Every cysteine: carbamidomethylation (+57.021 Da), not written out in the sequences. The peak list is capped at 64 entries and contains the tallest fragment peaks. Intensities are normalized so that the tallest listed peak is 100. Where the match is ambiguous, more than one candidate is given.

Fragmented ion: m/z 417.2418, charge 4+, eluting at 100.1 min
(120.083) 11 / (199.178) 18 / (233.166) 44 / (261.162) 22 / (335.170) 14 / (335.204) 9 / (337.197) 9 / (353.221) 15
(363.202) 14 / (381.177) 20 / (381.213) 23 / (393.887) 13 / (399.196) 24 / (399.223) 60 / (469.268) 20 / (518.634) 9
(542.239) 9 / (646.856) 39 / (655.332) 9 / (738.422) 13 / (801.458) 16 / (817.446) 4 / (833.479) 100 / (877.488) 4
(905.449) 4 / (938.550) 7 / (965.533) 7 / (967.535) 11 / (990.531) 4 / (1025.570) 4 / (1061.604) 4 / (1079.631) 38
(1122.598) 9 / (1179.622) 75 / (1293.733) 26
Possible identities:
  IFILGPSHYLHLAGK (confidence 0.90)
Modifications: none
Chemical formula: C81H124N20O18
Explained intensity: 47%
Source protein: Dioxygenase (D915_000915, A0A4E0RZL8)
Observed mass: 1664.938 Da
Peak identities:
m/z 833.479: precursor^2
m/z 1179.622: y11
m/z 233.166: a2
m/z 646.856: y12^2
m/z 261.162: b2
m/z 469.268: y13^3
m/z 801.458: y7
m/z 120.083: F immonium
m/z 1122.598: y10

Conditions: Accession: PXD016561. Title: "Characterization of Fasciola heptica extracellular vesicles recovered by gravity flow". Organism: Fasciola hepatica. The study characterises the protein cargo of extracellular vesicles released in vitro by adult Fasciola hepatica and isolated by a gravity flow dialysis method, comparing it with vesicles from differential centrifugation, and tests their immunomodulatory effects on murine dendritic cells. The deposited data are a shotgun proteomics identification of the gravity-flow vesicles. Sample details: material: extracellular vesicles from excretory-secretory products; time: adult stage, 5 h culture; extract: gravity flow dialysis isolation. The protein sample was treated with trypsin for digestion.